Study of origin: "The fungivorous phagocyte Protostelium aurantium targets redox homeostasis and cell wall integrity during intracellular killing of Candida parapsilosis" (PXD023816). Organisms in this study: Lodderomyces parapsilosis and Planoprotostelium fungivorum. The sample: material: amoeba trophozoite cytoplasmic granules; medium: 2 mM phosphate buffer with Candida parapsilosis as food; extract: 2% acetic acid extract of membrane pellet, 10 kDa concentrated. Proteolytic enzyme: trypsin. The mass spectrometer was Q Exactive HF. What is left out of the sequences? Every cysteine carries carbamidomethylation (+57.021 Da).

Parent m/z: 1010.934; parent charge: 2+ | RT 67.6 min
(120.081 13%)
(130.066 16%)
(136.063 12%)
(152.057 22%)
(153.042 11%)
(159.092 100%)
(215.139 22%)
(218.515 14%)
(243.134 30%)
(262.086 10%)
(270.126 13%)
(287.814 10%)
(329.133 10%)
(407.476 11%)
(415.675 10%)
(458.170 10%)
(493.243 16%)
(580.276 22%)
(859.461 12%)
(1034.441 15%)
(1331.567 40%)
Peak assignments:
mz,ion
493.243,y4+
580.276,y5+ +S
1034.441,y8+ +CFF
1331.567,y11+ +PAE
243.134,b2+ +LE
215.139,a2+
262.086,internal TC
458.170,internal CPAE
120.081,immonium F
159.092,immonium W
Candidate: LEWTCPAECFFSCSVK (confidence 90%)
Mods: only the fixed ones
Elemental formula: C89H129N21O27S3
Cleavages seen: 5 of 15
Protein match: Ig-like domain-containing protein (PROFUN_00429, A0A2P6N0S7)
Organism: Planoprotostelium fungivorum
Precursor neutral mass: 2019.853 Da